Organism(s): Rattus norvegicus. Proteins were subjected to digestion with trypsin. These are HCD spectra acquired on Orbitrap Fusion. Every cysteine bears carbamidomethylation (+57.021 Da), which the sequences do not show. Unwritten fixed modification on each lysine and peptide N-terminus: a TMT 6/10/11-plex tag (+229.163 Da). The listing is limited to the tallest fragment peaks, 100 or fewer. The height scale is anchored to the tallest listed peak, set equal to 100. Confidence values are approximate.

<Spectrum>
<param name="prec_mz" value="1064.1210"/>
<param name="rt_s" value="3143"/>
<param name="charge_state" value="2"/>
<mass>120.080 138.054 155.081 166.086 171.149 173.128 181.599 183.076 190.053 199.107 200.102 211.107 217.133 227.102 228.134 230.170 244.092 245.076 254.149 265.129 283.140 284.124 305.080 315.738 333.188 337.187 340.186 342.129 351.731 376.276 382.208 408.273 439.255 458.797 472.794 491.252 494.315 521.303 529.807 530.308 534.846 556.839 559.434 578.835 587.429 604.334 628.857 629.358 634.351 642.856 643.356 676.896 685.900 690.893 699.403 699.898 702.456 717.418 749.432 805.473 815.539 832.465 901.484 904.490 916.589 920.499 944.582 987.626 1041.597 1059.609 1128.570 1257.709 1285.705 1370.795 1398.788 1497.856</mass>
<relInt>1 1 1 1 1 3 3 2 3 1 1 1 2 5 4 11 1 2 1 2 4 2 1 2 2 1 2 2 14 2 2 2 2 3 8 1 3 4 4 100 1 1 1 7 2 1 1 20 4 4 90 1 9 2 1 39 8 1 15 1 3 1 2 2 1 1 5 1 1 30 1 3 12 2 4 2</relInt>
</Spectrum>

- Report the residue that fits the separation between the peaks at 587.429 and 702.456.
  The difference is 115.027, which corresponds to aspartate (D), residue mass 115.027.

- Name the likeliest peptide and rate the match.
  KDIEDPEIVVQATVL
Probability correct: 99%
Could also be: none

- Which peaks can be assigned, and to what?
  - b(1), 587.429
- b(2), 702.456
- b(3), 815.539
- b(4), 944.582
- b(5), 1059.609
- b(7), 1285.705
- b(7) 2+, 643.356
- b(8), 1398.788
- b(8) 2+, 699.898
- b(9), 1497.856
- b(9) 2+, 749.432
- b(5)-H2O, 1041.597
- b(7)-H2O 2+, 634.351
- b(8)-H2O 2+, 690.893
- a(1), 559.434
- a(4), 916.589
- a(7), 1257.709
- a(8), 1370.795
- internal PE-CO, 199.107
- internal QA, 200.102
- internal PE, 227.102
- internal VQ, 228.134
- internal ED, 245.076
- internal PEI, 340.186
- internal EDP, 342.129
- internal PEIV, 439.255
- intact tag, 230.170

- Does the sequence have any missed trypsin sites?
  Cleavage was missed after K1, for a total of 1.